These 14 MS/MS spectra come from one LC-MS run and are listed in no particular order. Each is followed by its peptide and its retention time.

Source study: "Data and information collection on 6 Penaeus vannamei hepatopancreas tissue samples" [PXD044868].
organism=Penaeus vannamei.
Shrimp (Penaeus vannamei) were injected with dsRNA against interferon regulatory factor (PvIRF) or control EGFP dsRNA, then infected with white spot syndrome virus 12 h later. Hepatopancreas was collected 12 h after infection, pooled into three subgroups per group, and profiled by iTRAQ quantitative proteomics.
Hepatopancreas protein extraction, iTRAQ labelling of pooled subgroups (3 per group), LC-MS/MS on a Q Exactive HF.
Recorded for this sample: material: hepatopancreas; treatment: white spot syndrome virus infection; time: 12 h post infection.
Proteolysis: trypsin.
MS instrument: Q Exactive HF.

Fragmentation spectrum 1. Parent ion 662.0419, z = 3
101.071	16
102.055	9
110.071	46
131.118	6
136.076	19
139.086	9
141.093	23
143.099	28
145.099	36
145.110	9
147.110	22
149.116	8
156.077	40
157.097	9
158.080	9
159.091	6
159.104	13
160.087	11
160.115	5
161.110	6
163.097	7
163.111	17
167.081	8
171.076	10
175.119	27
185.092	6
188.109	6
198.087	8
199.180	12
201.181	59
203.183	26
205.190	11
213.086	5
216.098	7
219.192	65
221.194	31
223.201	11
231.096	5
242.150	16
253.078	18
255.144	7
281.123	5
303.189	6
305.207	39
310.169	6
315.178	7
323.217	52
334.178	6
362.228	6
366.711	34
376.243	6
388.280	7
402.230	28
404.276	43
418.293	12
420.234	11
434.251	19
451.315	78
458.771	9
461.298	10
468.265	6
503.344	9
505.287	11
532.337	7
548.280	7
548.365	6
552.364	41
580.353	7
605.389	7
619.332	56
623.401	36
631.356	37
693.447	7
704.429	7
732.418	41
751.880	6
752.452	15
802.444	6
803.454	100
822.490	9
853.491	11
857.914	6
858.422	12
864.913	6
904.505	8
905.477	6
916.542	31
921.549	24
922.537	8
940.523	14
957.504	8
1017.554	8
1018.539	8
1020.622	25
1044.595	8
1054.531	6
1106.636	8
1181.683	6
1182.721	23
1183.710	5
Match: (+304.21)-EANLALQSTEATK(+304.21), probability 99%
Identified fragments:
Q immonium: 101.07
E immonium: 102.06
b(1): 434.25
y(1): 451.32
b(2): 505.29
y(2): 552.36
y(3)-H2O: 605.39
b(3): 619.33
y(3): 623.40
b(4): 732.42
y(4): 752.45
b(5): 803.45
y(5): 853.49
b(6): 916.54
y(6): 940.52
b(7): 1044.60
tR = 32.5 min

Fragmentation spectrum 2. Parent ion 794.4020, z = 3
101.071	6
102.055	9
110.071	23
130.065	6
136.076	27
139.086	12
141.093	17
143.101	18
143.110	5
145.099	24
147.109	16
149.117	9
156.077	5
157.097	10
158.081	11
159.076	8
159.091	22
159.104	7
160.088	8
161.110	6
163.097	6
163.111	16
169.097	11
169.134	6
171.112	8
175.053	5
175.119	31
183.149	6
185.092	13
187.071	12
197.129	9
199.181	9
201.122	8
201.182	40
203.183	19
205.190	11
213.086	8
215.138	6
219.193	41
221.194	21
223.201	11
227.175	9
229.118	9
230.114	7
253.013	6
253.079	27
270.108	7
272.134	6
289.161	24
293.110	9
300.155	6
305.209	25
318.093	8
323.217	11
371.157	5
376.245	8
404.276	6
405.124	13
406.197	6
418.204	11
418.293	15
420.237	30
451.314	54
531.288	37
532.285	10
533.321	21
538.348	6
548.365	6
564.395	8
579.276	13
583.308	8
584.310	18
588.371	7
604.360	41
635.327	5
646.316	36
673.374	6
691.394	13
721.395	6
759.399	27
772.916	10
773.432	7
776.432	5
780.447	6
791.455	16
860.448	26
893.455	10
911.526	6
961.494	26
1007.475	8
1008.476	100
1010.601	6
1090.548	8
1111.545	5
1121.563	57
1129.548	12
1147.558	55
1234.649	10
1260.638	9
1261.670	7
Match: (+304.21)-DLASSDDLIGETTIDLENR, probability 99%
Identified fragments:
E immonium: 102.06
y(1): 175.12
y(2)-NH3: 272.13
y(2): 289.16
internal IGE: 300.16
internal SDD: 318.09
internal SSDD: 405.12
y(3): 418.20
b(1): 420.24
y(4): 531.29
b(2): 533.32
b(3): 604.36
y(5): 646.32
b(4)-H2O: 673.37
b(4): 691.39
y(6): 759.40
y(7): 860.45
b(6): 893.46
y(8): 961.49
b(7): 1008.48
y(9): 1090.55
b(8): 1121.56
y(10)-H2O: 1129.55
y(10): 1147.56
b(9): 1234.65
y(11): 1260.64
tR = 50.0 min

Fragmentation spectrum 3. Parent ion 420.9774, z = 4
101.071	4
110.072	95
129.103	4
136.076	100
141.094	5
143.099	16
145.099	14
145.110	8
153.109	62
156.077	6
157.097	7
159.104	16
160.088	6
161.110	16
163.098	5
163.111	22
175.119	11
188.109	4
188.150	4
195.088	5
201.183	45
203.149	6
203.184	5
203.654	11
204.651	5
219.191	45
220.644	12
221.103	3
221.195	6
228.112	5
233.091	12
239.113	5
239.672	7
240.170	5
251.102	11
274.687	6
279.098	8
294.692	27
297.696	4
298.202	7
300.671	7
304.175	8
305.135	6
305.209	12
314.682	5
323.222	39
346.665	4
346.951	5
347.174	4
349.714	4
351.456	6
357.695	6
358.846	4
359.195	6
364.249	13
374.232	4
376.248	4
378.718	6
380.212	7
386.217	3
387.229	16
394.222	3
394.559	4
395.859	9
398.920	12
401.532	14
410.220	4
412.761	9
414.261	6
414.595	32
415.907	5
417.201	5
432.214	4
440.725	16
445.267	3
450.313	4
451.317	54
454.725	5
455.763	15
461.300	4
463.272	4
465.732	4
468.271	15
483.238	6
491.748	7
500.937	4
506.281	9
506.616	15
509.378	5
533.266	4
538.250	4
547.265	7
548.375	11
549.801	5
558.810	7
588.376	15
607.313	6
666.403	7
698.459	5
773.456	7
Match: (+304.21)-YDSTHGQHK(+304.21), probability 99%
Identified fragments:
Q immonium: 101.07
H immonium: 110.07
Y immonium: 136.08
y(2)^2: 294.69
y(5)^3: 304.18
y(4)-NH3^2: 378.72
y(4)^2: 387.23
y(1): 451.32
b(5)^2: 454.73
y(5)^2: 455.76
b(1): 468.27
b(6)^2: 483.24
y(6)^2: 506.28
b(7)-H2O^2: 538.25
b(7)^2: 547.27
y(7)^2: 549.80
y(2): 588.38
y(8)^2: 607.31
y(4): 773.46
tR = 12.9 min

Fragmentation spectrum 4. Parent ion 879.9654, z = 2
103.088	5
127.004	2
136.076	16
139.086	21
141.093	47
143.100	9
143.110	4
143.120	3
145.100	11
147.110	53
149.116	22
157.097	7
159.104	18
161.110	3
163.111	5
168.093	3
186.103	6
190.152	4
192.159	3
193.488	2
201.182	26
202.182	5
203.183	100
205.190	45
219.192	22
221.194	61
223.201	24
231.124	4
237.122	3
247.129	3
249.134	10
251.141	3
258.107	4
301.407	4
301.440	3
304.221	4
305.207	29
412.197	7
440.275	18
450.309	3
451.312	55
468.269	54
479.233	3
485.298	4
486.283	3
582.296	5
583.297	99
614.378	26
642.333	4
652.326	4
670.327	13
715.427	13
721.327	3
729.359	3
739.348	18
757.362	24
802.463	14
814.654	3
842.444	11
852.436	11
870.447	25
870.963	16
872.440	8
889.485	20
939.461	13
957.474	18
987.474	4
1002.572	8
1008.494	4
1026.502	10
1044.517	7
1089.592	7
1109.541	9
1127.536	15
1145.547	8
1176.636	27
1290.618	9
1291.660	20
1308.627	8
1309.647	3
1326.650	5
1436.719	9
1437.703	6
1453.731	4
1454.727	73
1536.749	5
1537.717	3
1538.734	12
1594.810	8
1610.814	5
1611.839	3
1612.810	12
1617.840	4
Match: (+304.21)-YDSSLSSTYK(+304.21), probability 99%
Identified fragments:
Y immonium: 136.08
a(1): 440.28
y(1): 451.31
b(1): 468.27
b(2): 583.30
y(2): 614.38
a(3): 642.33
b(3)-H2O: 652.33
b(3): 670.33
y(3): 715.43
b(4)-H2O: 739.35
b(4): 757.36
y(4): 802.46
a(5): 842.44
b(5)-H2O: 852.44
b(5): 870.45
precursor-H2O^2: 870.96
y(5): 889.49
b(6)-H2O: 939.46
b(6): 957.47
y(6): 1002.57
b(7)-H2O: 1026.50
b(7): 1044.52
y(7): 1089.59
b(8)-H2O: 1127.54
b(8): 1145.55
y(8): 1176.64
b(9)-H2O: 1290.62
y(9): 1291.66
b(9): 1308.63
tR = 30.1 min

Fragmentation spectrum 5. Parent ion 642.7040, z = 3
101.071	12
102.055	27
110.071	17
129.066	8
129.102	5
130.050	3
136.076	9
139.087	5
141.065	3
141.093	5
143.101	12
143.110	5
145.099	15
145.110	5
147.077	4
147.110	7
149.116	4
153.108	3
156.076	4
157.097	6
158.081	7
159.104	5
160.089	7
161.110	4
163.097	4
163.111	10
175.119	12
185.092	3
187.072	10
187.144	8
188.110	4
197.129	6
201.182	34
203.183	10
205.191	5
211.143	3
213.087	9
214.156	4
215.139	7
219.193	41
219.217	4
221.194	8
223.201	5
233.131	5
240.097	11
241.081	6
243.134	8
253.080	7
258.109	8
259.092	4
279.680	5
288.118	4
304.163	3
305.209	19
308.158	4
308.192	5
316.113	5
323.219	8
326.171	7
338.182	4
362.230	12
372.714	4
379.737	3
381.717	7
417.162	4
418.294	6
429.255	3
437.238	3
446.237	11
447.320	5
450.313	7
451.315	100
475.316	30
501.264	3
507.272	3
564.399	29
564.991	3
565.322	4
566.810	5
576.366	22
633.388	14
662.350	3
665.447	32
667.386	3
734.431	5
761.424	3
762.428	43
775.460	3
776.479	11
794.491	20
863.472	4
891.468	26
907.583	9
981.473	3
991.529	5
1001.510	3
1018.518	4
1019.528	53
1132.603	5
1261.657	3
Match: (+304.21)-GLTGEEQLETLK(+304.21), probability 99%
Identified fragments:
Q immonium: 101.07
E immonium: 102.06
internal GE: 187.07
internal LT-CO: 187.14
internal LT-H2O: 197.13
internal LT: 215.14
internal EQ-H2O: 240.10
internal EE-H2O: 241.08
internal LE: 243.13
internal EQ: 258.11
internal EE: 259.09
internal TGE: 288.12
internal GEE: 316.11
b(1): 362.23
internal TGEE: 417.16
a(2): 447.32
y(1): 451.32
b(2): 475.32
y(2): 564.40
b(3): 576.37
b(4): 633.39
y(3): 665.45
a(5): 734.43
b(5): 762.43
y(4)-H2O: 776.48
y(4): 794.49
a(6): 863.47
b(6): 891.47
y(5): 907.58
a(7): 991.53
b(7)-H2O: 1001.51
b(7): 1019.53
b(8): 1132.60
b(9): 1261.66
tR = 39.3 min

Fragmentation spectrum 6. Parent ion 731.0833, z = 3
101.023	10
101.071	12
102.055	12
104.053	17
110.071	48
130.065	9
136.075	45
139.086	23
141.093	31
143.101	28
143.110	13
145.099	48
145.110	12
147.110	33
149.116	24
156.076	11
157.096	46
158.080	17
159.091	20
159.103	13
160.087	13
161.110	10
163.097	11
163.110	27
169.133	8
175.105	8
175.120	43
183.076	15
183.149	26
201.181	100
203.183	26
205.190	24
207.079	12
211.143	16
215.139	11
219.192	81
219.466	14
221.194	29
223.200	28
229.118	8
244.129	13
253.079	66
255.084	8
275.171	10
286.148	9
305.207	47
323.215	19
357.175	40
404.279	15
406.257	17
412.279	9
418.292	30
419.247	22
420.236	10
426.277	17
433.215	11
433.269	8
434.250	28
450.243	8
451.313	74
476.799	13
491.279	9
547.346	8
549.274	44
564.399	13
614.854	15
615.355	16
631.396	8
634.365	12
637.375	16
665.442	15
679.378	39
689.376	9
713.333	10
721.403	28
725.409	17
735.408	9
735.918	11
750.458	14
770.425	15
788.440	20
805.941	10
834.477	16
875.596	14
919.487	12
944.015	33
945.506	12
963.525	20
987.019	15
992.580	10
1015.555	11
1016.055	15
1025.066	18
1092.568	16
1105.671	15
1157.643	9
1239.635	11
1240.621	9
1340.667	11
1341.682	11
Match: (+304.21)-NK(+304.21)TFEEISAIFQR, probability 99%
Identified fragments:
Q immonium: 101.07
E immonium: 102.06
y(1): 175.12
y(2)-NH3: 286.15
b(1): 419.25
b(2)^2: 426.28
y(3)-NH3: 433.22
y(3): 450.24
b(3)^2: 476.80
b(5)^2: 614.85
b(5)^2 M+1: 615.36
y(5): 634.37
b(6)^2: 679.38
y(6): 721.40
precursor-NH3^3: 725.41
b(7)^2: 735.92
b(8)-H2O^2: 770.43
b(9)-H2O^2: 805.94
y(7): 834.48
y(8)-H2O: 945.51
y(8): 963.53
y(9): 1092.57
y(10): 1239.64
y(11): 1340.67
tR = 53.3 min

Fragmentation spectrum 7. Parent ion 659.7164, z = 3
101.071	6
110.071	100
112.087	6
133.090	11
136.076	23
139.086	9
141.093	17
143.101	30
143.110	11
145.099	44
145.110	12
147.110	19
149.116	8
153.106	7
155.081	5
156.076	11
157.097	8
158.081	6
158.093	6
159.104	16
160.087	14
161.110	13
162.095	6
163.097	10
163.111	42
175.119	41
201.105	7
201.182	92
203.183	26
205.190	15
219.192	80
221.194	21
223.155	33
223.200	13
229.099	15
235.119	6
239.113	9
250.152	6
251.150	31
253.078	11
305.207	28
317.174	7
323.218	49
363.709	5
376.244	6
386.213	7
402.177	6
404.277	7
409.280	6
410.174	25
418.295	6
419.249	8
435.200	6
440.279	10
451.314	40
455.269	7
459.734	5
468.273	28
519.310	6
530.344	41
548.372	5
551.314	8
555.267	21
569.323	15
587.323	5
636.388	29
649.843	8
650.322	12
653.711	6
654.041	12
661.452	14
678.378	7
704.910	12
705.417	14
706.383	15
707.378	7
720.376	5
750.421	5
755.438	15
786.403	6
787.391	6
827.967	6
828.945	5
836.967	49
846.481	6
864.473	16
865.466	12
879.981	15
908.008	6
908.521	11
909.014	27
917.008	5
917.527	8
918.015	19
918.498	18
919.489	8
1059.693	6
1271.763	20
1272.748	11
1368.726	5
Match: (+304.21)-YTHPDLERPIK(+304.21), probability 99%
Identified fragments:
H immonium: 110.07
R-NH3 immonium: 112.09
Y immonium: 136.08
y(4)^2: 409.28
a(1): 440.28
y(1): 451.31
b(5)^2: 459.73
b(1): 468.27
y(6)^2: 530.34
b(2)-H2O: 551.31
b(2): 569.32
y(8)^2: 636.39
b(8)-H2O^2: 649.84
precursor-H2O^3: 653.71
precursor-NH3^3: 654.04
y(3): 661.45
a(3): 678.38
y(9)^2: 704.91
y(9)^2 M+1: 705.42
b(3): 706.38
b(9)^2: 707.38
y(10)^2: 755.44
y(6): 1059.69
y(8): 1271.76
tR = 28.4 min

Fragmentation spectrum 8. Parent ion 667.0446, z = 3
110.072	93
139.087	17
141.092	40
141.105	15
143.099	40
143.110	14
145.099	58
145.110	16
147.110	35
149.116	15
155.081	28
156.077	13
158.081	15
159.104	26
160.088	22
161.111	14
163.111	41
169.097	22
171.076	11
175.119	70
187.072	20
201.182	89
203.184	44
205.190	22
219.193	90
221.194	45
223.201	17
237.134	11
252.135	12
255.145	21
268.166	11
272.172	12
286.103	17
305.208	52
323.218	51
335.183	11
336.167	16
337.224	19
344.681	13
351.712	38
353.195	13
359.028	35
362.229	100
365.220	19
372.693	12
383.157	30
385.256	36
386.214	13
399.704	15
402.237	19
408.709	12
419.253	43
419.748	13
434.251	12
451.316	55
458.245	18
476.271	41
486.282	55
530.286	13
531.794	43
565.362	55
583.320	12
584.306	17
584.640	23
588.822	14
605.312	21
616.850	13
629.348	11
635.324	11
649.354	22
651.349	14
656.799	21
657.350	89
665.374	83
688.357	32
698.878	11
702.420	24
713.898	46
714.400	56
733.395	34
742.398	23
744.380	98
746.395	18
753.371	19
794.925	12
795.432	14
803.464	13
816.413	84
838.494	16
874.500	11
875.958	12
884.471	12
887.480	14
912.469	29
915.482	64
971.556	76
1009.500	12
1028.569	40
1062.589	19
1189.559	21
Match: (+304.21)-NGPDQVLPATHNK(+304.21), probability 99%
Identified fragments:
H immonium: 110.07
y(3)^2: 351.71
y(4)^2: 402.24
b(1): 419.25
y(1): 451.32
b(2): 476.27
y(6)^2: 486.28
y(2): 565.36
b(4): 688.36
y(3): 702.42
y(10)^2: 713.90
y(10)^2 M+1: 714.40
y(4): 803.46
b(5): 816.41
y(5): 874.50
b(6): 915.48
y(6): 971.56
b(7): 1028.57
tR = 24.8 min

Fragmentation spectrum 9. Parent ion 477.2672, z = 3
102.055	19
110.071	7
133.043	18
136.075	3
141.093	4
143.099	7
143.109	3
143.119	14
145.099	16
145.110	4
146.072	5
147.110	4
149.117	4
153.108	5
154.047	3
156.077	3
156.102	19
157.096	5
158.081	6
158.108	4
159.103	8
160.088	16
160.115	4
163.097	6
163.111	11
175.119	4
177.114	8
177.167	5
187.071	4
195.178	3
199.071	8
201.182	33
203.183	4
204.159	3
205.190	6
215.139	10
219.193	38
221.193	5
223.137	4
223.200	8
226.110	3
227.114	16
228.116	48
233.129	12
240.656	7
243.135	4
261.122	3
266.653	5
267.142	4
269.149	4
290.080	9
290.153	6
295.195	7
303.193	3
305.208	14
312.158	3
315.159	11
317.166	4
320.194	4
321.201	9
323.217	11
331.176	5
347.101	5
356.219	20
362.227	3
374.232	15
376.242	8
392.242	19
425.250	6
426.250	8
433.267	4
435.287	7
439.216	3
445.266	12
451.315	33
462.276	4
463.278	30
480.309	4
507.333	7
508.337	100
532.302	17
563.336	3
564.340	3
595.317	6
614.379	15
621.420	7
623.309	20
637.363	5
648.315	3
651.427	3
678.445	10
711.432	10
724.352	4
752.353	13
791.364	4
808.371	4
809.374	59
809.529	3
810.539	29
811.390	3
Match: (+304.21)-SAC(+57.02)EGIGK(+304.21), probability 99%
Identified fragments:
E immonium: 102.06
C(cam) immonium: 133.04
internal C(+57.02)EG: 347.10
b(1): 392.24
a(2): 435.29
b(2)-H2O: 445.27
y(1): 451.32
b(2): 463.28
y(2): 508.34
a(3): 595.32
y(3): 621.42
b(3): 623.31
y(4): 678.45
a(4): 724.35
b(4): 752.35
b(5)-H2O: 791.36
b(5): 809.37
tR = 22.4 min

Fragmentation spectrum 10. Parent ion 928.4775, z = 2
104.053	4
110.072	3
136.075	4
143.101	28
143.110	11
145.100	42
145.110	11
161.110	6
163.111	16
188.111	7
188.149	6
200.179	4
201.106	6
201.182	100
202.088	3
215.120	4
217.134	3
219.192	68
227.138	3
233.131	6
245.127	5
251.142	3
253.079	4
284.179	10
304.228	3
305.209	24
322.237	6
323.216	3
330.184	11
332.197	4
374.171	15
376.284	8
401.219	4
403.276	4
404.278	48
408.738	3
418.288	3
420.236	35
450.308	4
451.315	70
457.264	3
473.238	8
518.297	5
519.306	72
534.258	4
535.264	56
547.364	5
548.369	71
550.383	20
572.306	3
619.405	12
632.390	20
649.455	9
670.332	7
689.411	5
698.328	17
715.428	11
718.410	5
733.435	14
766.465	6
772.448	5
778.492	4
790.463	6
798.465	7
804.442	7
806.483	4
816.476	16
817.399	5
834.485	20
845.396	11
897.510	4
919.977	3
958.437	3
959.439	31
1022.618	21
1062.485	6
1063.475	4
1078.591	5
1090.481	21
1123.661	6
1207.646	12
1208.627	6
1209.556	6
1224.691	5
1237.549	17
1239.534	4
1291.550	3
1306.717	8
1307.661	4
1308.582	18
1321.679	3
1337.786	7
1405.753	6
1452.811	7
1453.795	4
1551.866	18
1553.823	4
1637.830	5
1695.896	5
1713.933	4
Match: (+304.21)-DDYFNMFAPK(+304.21), probability 99%
Identified fragments:
M immonium: 104.05
Y immonium: 136.08
intact tag: 305.21
b(1): 420.24
y(1): 451.32
b(2): 535.26
y(2): 548.37
y(3): 619.41
a(3): 670.33
b(3): 698.33
y(4): 766.47
a(4): 817.40
b(4): 845.40
y(5): 897.51
b(5): 959.44
a(6): 1062.49
b(6): 1090.48
a(7): 1209.56
b(7): 1237.55
b(8)-NH3: 1291.55
b(8): 1308.58
y(8): 1321.68
Probable co-eluting peptide: (+304.21)-VDLTTPFEVVK(+304.21) [z=2] - b(2) 519.31, y(2) 550.38, b(3) 632.39, y(3) 649.46, b(4) 733.44, y(4) 778.49, b(5) 834.49, y(6) 1022.62, y(7) 1123.66, b(8) 1207.65, b(9) 1306.72, y(9) 1337.79, y(10) 1452.81
tR = 48.8 min

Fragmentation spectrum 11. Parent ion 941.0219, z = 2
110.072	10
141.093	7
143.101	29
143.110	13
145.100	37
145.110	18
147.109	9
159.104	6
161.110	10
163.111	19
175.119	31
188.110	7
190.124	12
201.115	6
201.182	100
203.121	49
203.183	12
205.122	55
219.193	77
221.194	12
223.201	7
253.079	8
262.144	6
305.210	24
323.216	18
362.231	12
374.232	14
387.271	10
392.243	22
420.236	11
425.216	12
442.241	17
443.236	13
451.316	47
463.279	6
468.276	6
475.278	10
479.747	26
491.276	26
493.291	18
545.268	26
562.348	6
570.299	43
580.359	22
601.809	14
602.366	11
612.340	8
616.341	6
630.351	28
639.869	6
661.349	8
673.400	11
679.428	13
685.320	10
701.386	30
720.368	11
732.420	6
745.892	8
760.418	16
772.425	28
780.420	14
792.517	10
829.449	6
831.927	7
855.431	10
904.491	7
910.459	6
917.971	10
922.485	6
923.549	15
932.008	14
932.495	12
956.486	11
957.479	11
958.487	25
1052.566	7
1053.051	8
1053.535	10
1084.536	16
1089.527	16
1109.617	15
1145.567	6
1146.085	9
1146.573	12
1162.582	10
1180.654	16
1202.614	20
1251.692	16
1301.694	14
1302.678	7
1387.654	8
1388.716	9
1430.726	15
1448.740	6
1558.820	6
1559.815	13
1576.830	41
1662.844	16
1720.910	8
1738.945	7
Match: (+304.21)-STHAAGEMLVEK(+304.21), probability 99%
Identified fragments:
H immonium: 110.07
intact tag: 305.21
b(1): 392.24
y(1): 451.32
b(2)-H2O: 475.28
b(7)^2: 479.75
b(2): 493.29
b(8)^2: 545.27
y(2)-H2O: 562.35
y(2): 580.36
b(9)^2: 601.81
b(3)-H2O: 612.34
b(3): 630.35
y(3): 679.43
b(4): 701.39
b(5): 772.43
y(4): 792.52
b(6): 829.45
y(5): 923.55
precursor-H2O^2: 932.01
b(7): 958.49
b(8): 1089.53
y(7): 1109.62
y(8): 1180.65
b(9): 1202.61
y(9): 1251.69
b(11): 1430.73
tR = 28.8 min

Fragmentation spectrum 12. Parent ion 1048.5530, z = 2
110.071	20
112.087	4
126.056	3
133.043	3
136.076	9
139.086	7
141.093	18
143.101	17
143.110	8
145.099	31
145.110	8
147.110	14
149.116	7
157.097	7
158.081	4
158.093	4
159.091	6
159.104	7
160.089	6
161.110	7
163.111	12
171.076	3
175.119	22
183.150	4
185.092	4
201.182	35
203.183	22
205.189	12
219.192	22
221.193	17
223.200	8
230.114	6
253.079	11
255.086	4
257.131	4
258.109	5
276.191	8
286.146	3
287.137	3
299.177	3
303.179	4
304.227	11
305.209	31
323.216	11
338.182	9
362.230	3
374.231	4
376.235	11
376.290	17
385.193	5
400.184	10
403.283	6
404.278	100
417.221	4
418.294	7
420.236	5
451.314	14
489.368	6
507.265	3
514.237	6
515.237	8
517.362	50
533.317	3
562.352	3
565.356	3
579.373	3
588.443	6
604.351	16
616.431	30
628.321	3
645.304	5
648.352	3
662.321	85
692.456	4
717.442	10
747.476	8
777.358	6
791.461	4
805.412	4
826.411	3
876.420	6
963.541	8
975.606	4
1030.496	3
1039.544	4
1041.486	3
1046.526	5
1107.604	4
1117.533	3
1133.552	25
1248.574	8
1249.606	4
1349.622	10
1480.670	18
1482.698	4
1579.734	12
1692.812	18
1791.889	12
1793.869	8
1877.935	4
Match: (+304.21)-VLVMTDSGLVDGSTNQR, probability 99%
Identified fragments:
R-NH3 immonium: 112.09
y(1)-NH3: 158.09
y(1): 175.12
y(2)-NH3: 286.15
y(2): 303.18
a(1): 376.29
b(1): 404.28
y(3): 417.22
a(2): 489.37
b(2): 517.36
a(3): 588.44
b(3): 616.43
y(6)-NH3: 645.30
y(6): 662.32
b(4): 747.48
y(7): 777.36
y(8): 876.42
b(6): 963.54
precursor-H2O^2: 1039.54
y(10): 1046.53
b(8): 1107.60
y(11): 1133.55
y(12): 1248.57
y(13): 1349.62
y(14): 1480.67
y(15): 1579.73
y(16): 1692.81
tR = 46.1 min

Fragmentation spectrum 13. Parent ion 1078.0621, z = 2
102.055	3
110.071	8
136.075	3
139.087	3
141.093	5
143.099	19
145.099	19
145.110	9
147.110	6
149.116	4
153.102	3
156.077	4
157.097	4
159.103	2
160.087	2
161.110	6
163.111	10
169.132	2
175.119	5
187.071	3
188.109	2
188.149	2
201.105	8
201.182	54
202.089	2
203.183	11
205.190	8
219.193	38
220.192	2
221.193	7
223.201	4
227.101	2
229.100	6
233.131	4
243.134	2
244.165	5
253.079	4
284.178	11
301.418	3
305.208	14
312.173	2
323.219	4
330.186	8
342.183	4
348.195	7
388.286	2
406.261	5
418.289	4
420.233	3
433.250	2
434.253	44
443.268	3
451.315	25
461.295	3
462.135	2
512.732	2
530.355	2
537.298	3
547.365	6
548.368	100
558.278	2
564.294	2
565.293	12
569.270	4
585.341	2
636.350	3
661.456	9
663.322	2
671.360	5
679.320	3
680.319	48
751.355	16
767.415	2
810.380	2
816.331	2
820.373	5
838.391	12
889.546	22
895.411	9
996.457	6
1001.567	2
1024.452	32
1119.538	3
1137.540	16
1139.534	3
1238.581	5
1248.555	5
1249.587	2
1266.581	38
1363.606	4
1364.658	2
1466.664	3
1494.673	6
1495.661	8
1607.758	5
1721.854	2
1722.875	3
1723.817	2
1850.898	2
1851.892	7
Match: (+304.21)-EMDASGELEPMLPK(+304.21), probability 99%
Identified fragments:
E immonium: 102.06
internal DA: 187.07
internal PM-CO: 201.11
internal EP: 227.10
internal PM: 229.10
internal EL: 243.13
internal PML: 342.18
a(1): 406.26
b(1): 434.25
y(1): 451.32
y(2)-H2O: 530.36
a(2): 537.30
y(2): 548.37
b(2): 565.29
y(3): 661.46
b(3): 680.32
b(4): 751.36
b(5)-H2O: 820.37
b(5): 838.39
y(5): 889.55
b(6): 895.41
a(7): 996.46
y(6)-NH3: 1001.57
b(7): 1024.45
b(8)-H2O: 1119.54
b(8): 1137.54
a(9): 1238.58
b(9)-H2O: 1248.56
b(9): 1266.58
b(11): 1494.67
b(12): 1607.76
y(13): 1721.85
tR = 43.1 min

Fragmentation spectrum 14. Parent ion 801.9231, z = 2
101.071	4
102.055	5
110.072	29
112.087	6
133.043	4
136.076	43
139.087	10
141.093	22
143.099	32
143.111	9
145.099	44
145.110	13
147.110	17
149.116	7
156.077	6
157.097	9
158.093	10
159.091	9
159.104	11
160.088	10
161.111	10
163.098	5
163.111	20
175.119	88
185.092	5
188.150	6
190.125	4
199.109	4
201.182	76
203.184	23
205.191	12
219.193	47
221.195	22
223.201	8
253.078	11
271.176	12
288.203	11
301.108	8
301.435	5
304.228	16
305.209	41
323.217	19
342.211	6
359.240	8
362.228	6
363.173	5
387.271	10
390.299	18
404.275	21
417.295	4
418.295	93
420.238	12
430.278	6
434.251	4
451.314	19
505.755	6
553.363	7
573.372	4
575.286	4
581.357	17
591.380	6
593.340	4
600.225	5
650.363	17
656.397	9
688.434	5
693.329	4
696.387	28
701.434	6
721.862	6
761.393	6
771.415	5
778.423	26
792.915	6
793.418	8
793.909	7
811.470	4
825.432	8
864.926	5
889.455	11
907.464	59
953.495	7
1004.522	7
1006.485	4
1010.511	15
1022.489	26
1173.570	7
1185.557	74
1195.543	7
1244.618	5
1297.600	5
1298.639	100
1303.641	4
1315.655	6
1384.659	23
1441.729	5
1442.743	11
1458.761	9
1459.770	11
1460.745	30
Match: (+304.21)-LYDEQGYAALR, probability 99%
Identified fragments:
Q immonium: 101.07
E immonium: 102.06
R-NH3 immonium: 112.09
Y immonium: 136.08
y(1)-NH3: 158.09
y(1): 175.12
y(2)-NH3: 271.18
y(2): 288.20
y(3)-NH3: 342.21
y(3): 359.24
a(1): 390.30
b(1): 418.30
y(4): 430.28
a(2): 553.36
b(2): 581.36
y(5): 593.34
y(6): 650.36
b(3): 696.39
y(7)-NH3: 761.39
y(7): 778.42
precursor-H2O^2: 792.92
precursor-NH3^2: 793.42
b(4): 825.43
y(8)-H2O: 889.46
y(8): 907.46
b(5): 953.50
b(6): 1010.51
y(9): 1022.49
b(7): 1173.57
y(10): 1185.56
b(8): 1244.62
b(9): 1315.66
tR = 38.9 min